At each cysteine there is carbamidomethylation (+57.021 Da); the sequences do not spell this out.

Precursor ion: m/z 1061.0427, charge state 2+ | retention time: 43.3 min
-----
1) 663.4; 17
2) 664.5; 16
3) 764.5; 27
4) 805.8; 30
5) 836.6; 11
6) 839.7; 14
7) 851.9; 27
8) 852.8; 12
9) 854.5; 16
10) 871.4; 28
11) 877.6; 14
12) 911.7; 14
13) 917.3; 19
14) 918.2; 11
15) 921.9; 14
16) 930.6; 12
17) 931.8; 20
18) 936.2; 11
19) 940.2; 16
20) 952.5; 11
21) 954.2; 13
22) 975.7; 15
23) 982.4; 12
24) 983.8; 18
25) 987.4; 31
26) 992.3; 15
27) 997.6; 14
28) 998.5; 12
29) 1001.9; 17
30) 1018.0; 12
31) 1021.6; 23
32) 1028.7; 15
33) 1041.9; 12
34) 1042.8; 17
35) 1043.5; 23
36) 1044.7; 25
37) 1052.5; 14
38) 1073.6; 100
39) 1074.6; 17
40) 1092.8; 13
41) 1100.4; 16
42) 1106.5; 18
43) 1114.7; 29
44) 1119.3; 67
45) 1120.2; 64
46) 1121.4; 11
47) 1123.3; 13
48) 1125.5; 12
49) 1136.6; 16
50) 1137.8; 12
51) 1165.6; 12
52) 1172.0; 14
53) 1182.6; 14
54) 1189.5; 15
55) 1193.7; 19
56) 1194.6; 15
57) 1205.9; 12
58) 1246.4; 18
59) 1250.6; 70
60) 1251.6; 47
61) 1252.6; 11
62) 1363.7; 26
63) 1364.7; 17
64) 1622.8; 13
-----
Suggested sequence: GITNLCVIGGDGSLTGANVFR (confident, 99%)
PTMs: only the fixed ones
Chemical formula: C90H149N27O30S
Precursor mass error: +1.1 ppm
Backbone bonds with an ion: 9 of 20
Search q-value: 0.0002
Source protein: ATP-dependent 6-phosphofructokinase (PFKL, A0A9L0S0F5)
Position in protein: 109-129
Measured neutral mass: 2120.071 Da
Order not shown by the fragments: G1-L5, C6-V7, G12-S13, G16-R21
Marked peaks:
-----
1) 663.4; 17 [y6]
2) 664.5; 16 [unassigned]
3) 764.5; 27 [y7]
4) 805.8; 30 [unassigned]
5) 836.6; 11 [unassigned]
6) 839.7; 14 [unassigned]
7) 851.9; 27 [unassigned]
8) 852.8; 12 [unassigned]
9) 854.5; 16 [b8-NH3]
10) 871.4; 28 [b8]
11) 877.6; 14 [y8]
12) 911.7; 14 [unassigned]
13) 917.3; 19 [unassigned]
14) 918.2; 11 [unassigned]
15) 921.9; 14 [unassigned]
16) 930.6; 12 [unassigned]
17) 931.8; 20 [unassigned]
18) 936.2; 11 [unassigned]
19) 940.2; 16 [unassigned]
20) 952.5; 11 [unassigned]
21) 954.2; 13 [unassigned]
22) 975.7; 15 [unassigned]
23) 982.4; 12 [unassigned]
24) 983.8; 18 [unassigned]
25) 987.4; 31 [unassigned]
26) 992.3; 15 [unassigned]
27) 997.6; 14 [unassigned]
28) 998.5; 12 [unassigned]
29) 1001.9; 17 [unassigned]
30) 1018.0; 12 [unassigned]
31) 1021.6; 23 [y10]
32) 1028.7; 15 [unassigned]
33) 1041.9; 12 [unassigned]
34) 1042.8; 17 [unassigned]
35) 1043.5; 23 [unassigned]
36) 1044.7; 25 [unassigned]
37) 1052.5; 14 [unassigned]
38) 1073.6; 100 [unassigned]
39) 1074.6; 17 [unassigned]
40) 1092.8; 13 [unassigned]
41) 1100.4; 16 [unassigned]
42) 1106.5; 18 [unassigned]
43) 1114.7; 29 [unassigned]
44) 1119.3; 67 [unassigned]
45) 1120.2; 64 [unassigned]
46) 1121.4; 11 [unassigned]
47) 1123.3; 13 [unassigned]
48) 1125.5; 12 [unassigned]
49) 1136.6; 16 [y11]
50) 1137.8; 12 [y11 iso1]
51) 1165.6; 12 [unassigned]
52) 1172.0; 14 [unassigned]
53) 1182.6; 14 [unassigned]
54) 1189.5; 15 [unassigned]
55) 1193.7; 19 [y12]
56) 1194.6; 15 [y12 iso1]
57) 1205.9; 12 [unassigned]
58) 1246.4; 18 [unassigned]
59) 1250.6; 70 [y13]
60) 1251.6; 47 [y13 iso1]
61) 1252.6; 11 [unassigned]
62) 1363.7; 26 [y14]
63) 1364.7; 17 [y14 iso1]
64) 1622.8; 13 [y16]
-----

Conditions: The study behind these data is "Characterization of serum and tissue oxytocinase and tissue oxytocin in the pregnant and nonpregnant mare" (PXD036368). The sample was obtained from Equus caballus. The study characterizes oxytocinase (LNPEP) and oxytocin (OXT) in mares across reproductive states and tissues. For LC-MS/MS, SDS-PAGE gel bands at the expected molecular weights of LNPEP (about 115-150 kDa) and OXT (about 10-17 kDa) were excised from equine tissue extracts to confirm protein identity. Proteolytic enzyme: trypsin. Mass spectrometer: Orbitrap Fusion. MS2 resolution: low (0.5 m/z tolerance).